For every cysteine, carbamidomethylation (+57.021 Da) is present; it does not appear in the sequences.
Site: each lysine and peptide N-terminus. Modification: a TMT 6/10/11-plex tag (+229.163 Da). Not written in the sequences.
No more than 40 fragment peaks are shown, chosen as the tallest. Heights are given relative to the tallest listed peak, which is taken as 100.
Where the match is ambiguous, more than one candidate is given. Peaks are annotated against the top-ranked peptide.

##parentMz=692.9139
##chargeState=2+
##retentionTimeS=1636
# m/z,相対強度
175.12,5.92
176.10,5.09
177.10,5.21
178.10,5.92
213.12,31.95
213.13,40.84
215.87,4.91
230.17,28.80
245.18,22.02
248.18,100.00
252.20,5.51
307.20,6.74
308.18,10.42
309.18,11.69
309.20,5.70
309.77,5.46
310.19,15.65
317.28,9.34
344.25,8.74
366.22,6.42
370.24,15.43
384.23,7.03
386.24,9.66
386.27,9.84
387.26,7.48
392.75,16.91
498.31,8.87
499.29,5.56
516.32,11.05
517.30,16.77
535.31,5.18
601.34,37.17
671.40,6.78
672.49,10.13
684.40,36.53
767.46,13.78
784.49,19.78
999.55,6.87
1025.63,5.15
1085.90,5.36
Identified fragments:
y1: 175.12
y5: 601.34
y9: 999.55
b1: 386.27
b5: 784.49
b5^2: 392.75
b7: 1025.63
b5-NH3: 767.46
b5-NH3^2: 384.23
precursor-NH3^2: 684.40
intact tag: 230.17
Plausible peptides:
1) RVLADIQQGR (fairly high, 90%)
Molecular formula: C56[13C]4H106N19[15N]O17; Monoisotopic mass: 1383.8149 Da; Error: -1.2 ppm; Bond coverage: 4 of 9; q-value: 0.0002; Measured neutral mass: 1383.813 Da

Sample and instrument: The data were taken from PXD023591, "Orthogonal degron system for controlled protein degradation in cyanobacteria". The sample was taken from Synechococcus elongatus PCC 7942 = FACHB-805. Proteolytic enzyme: trypsin.